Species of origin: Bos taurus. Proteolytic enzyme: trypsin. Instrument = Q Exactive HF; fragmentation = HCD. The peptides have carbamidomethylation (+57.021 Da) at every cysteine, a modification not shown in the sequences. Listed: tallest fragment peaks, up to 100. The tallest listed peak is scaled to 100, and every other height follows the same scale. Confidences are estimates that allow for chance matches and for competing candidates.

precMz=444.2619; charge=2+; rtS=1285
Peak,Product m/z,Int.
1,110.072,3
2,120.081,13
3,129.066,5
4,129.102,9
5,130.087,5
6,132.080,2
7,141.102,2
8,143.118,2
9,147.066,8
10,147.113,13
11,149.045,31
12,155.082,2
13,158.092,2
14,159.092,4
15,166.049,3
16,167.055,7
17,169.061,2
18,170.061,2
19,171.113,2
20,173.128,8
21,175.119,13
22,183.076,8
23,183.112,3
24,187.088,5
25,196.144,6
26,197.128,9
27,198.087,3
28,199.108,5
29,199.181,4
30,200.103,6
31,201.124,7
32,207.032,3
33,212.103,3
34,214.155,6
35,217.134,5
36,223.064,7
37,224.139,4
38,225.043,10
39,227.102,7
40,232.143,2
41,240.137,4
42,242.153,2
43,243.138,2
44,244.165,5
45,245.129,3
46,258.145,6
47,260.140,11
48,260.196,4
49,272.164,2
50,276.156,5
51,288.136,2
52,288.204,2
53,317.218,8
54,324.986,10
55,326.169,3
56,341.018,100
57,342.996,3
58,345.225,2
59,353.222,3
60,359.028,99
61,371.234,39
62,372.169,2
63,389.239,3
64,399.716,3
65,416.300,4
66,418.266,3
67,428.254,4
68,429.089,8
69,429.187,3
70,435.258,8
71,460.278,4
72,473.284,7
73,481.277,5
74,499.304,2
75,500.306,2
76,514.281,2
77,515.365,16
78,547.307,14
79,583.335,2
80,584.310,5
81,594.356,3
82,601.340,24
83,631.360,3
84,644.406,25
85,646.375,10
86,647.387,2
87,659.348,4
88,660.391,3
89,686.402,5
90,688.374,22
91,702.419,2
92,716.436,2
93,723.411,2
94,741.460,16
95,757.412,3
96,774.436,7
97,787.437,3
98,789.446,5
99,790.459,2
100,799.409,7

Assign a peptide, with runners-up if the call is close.
QLVSALEK
Chance of being right: 99%
Close rivals: none

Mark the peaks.
147.11 y1, 276.16 y2, 389.24 y3, 460.28 y4, 547.31 y5, 646.38 y6, 242.15 b2, 428.25 b4, 129.10 y1-H2O, 130.09 y1-NH3, 258.15 y2-H2O, 371.23 y3-H2O, 741.46 y7-H2O, 224.14 b2-H2O, 481.28 b5-H2O, 594.36 b6-H2O, 723.41 b7-H2O, 214.16 a2, 435.26 precursor-H2O^2+

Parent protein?
Myosin heavy chain 14 (MYH14, A0AAA9S4Q7), residues 1553 to 1560.

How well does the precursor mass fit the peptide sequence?
The calculated m/z is 444.2635, so the error is -3.5 ppm.